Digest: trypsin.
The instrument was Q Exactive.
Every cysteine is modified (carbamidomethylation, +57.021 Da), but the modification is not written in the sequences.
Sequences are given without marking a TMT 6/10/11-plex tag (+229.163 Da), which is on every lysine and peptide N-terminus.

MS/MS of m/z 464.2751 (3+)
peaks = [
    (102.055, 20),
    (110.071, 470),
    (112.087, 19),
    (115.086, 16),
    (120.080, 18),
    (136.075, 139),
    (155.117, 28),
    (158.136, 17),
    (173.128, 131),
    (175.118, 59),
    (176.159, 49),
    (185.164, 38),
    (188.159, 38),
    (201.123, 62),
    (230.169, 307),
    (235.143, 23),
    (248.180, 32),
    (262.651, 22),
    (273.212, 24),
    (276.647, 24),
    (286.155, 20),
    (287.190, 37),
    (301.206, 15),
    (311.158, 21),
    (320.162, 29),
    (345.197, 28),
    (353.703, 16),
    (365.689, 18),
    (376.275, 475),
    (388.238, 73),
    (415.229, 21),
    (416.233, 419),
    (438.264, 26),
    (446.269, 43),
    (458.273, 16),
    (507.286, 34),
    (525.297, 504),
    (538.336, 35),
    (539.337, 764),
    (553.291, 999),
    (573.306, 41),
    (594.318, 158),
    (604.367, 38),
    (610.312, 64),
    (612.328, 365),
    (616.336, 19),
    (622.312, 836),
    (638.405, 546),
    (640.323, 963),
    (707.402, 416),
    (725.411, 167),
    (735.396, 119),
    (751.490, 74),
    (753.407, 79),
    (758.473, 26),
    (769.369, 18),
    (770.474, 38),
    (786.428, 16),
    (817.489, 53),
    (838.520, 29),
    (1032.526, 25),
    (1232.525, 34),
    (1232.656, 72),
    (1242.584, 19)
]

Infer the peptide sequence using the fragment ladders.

Given a precursor m/z of 464.2751 and a charge of 3+, the neutral mass equals 1389.803 Da.

The y series is read from the C-terminus and starts from water plus a proton (19.018):
y1 376.275: +357.257 = K(+229.16)
y2 539.337: +163.062 = Y
y3 638.405: +99.068 = V
y4 751.490: +113.085 = L/I
y5 838.520: +87.030 = S
Gap from the last y ion to MH+: 552.29 = a mass that would fit H + W, after taking off the terminal +229.16

The b ions, taken from the N-terminus, build up from a proton (1.007):
b1 287.190: +286.183 = G with the terminal +229.16
b2 416.233: +129.043 = E
b3 553.291: +137.058 = H
b4 640.323: +87.032 = S
b5 753.407: +113.084 = L/I
From the end of the b ladder to the whole peptide (MH+, less water): 619.39 = a stretch of undetermined residues

The peptide GEHSIVYK is the match, with a theoretical mass of 1389.802 Da. Caveat: nothing in these steps tells L from I.

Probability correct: 99%
Interpreted peaks: {"376.275": "y1", "539.337": "y2", "638.405": "y3", "751.490": "y4", "838.520": "y5", "287.190": "b1", "416.233": "b2", "553.291": "b3", "640.323": "b4", "753.407": "b5", "622.312": "b4-H2O", "735.396": "b5-H2O", "388.238": "a2", "525.297": "a3", "612.328": "a4", "725.411": "a5", "458.273": "p-H2O 3+", "173.128": "int. SI-CO", "201.123": "int. SI", "102.055": "imm(E)", "110.071": "imm(H)", "136.075": "imm(Y)", "230.169": "tag ion"}